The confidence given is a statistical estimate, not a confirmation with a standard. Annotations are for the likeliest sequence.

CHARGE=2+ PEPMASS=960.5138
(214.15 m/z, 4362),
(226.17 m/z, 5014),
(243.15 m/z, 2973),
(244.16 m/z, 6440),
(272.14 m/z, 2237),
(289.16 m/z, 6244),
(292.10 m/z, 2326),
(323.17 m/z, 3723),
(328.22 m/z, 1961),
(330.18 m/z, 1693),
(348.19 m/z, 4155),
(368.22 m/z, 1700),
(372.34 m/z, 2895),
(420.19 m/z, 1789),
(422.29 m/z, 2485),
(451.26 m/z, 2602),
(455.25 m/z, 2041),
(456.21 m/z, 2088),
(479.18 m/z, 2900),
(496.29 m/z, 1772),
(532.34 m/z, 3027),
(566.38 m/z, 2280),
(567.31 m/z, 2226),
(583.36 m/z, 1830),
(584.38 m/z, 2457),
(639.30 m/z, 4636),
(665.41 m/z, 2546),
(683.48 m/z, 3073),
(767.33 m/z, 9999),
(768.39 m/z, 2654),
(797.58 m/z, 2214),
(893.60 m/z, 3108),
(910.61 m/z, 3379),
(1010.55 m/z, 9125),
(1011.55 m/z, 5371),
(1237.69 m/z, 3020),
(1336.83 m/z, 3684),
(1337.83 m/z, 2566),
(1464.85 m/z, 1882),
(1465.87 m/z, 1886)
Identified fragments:
ion	m/z
y2 +PK	244.16
y3 +K	372.34
y4 +C[+57.0215]	532.34
y8	1010.55
y10 +NI	1237.69
y11 +V	1336.83
y12 +K	1464.85
b2 +VN	214.15
b3 +N	328.22
b4 +K	456.21
b5 +K	584.38
b6 +V	683.48
b7 +N	797.58
b8 +I	910.61
y2-H2O	226.17
b5-H2O	566.38
b6-H2O	665.41
b8-NH3	893.60
y8 13C	1011.55
y11 13C	1337.83
y12 13C	1465.87
Possible sequences:
* VNNKKVNIPSYMC[+57.0215]KPK 99%
Mods: carbamidomethylation on C13; Formula: C84H142N24O23S2; Calculated mass: 1919.0121 Da; Share of listed intensity explained: 55%; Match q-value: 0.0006; Species: Chlamydomonas reinhardtii; Measured neutral mass: 1919.013 Da

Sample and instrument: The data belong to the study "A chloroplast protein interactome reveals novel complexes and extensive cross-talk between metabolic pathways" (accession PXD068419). Source species: Chlamydomonas reinhardtii. The sample: material: cells; genotype: expressing Venus-3xFLAG-tagged chloroplast protein; treatment: anti-FLAG affinity purification; medium: TP medium, air bubbling, 150 umol photons m-2 s-1 light; extract: FLAG pull-down eluate, in-gel tryptic digest. The proteins were cleaved with trypsin. What were the spectra measured on? Orbitrap Fusion Lumos. The fragment scans are low resolution (about ±0.5 m/z).